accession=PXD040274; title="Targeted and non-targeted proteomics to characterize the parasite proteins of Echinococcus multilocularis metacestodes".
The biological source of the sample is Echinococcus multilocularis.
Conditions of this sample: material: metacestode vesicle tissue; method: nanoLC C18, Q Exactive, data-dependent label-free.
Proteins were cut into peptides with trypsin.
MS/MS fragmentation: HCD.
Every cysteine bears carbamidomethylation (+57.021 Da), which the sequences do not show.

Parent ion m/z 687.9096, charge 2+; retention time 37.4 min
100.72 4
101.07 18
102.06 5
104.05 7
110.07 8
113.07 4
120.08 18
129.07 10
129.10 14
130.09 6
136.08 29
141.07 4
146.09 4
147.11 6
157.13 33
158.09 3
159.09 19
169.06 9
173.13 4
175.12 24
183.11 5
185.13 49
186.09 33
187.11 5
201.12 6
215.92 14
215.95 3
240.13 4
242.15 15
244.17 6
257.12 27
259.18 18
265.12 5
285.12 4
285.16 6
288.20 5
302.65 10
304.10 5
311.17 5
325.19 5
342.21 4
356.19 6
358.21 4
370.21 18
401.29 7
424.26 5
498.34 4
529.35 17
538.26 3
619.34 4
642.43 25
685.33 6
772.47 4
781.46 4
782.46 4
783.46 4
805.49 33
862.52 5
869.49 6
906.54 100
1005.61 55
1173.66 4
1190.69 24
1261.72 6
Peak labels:
- 175.12: y1+
- 288.20: y2+
- 401.29: y3+
- 529.35: y4+
- 642.43: y5+
- 805.49: y6+
- 906.54: y7+
- 1005.61: y8+
- 1190.69: y10+
- 1261.72: y11+
- 185.13: b2+
- 242.15: b3+
- 370.21: b4+
- 158.09: y1-NH3+
- 1173.66: y10-NH3+
- 157.13: a2+
- 342.21: a4+
- 129.07: int. AG
- 173.13: int. VT-CO
- 183.11: int. VT-H2O
- 186.09: int. GQ
- 201.12: int. VT
- 257.12: int. AGQ
- 265.12: int. TY
- 285.16: int. GQV
- 356.19: int. AGQV
- 101.07: Imm-Q
- 136.08: Imm-Y
Call: LAGQVTYIQLLR
P(correct): 99%
Chemical formula: C63H107N17O17; Precursor mass error: +1.1 ppm; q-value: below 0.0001; Neutral mass: 1373.805 Da; Stretches of unproven order: none